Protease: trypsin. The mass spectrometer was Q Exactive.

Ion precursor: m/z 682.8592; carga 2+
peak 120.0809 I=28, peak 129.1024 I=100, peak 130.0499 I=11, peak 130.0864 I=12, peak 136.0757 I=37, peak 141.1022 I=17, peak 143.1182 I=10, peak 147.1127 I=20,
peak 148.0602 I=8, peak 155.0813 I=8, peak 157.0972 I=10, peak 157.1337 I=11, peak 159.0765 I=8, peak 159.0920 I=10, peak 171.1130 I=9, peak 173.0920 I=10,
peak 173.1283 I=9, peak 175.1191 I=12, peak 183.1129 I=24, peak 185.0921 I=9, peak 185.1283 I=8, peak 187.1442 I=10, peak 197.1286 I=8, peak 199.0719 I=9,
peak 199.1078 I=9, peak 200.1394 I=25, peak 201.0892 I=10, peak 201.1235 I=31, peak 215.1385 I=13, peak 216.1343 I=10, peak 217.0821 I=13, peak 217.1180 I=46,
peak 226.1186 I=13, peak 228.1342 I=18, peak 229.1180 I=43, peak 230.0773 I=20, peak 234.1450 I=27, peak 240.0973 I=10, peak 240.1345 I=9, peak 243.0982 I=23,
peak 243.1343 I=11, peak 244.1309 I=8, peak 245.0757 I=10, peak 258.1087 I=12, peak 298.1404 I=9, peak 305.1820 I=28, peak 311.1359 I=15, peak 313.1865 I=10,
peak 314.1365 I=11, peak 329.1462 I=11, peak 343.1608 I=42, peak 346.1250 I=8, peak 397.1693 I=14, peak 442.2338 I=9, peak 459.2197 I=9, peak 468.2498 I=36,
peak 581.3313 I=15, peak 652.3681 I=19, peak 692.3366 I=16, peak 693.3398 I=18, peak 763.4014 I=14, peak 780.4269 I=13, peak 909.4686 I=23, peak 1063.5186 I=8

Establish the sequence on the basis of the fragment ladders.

Neutral mass 1363.704 Da (precursor m/z 682.8592, 2+).

Stepping through the y ions from the C-terminus, beginning from water plus a proton (19.018):
y1 147.1127: +128.0949 = K
y2 234.1450: +87.0323 = S
y3 305.1820: +71.0370 = A
y4 468.2498: +163.0678 = Y
y5 581.3313: +113.0815 = L/I
y6 652.3681: +71.0368 = A
y7 780.4269: +128.0588 = Q
y8 909.4686: +129.0417 = E
Mass difference, last y ion to MH+: 455.24 = an unresolved gap

b ions: N-terminus first, starting mass one proton (1.007):
b2 229.1180: +228.1107 = possibly D + L/I, or E + V, or M + P
b3 343.1608: +114.0428 = N

The complement of y 909.4686 lies 113.09 from b 343.1608: L/I

So far the sequence reads [gap 228.1107]NLEQALYASK, with masses in place of the unread parts. I and L are not distinguished.

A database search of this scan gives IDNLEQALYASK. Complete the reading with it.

Gap 228.1107 -> ID (228.111)
Calculated mass 1363.698 Da; observed 1363.704 Da.

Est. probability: 0.99
Peak labels: y1-H2O at 129.1024, y1-NH3 at 130.0864, Imm-Y at 136.0757, y1 at 147.1127, a2 at 201.1235, y2-H2O at 216.1343, y2-NH3 at 217.1180, b2 at 229.1180, y2 at 234.1450, y3 at 305.1820, int EQA-H2O at 311.1359, int QAL at 313.1865, int EQA at 329.1462, b3 at 343.1608, y4 at 468.2498, y5 at 581.3313, y6 at 652.3681, y7-NH3 at 763.4014, y7 at 780.4269, y8 at 909.4686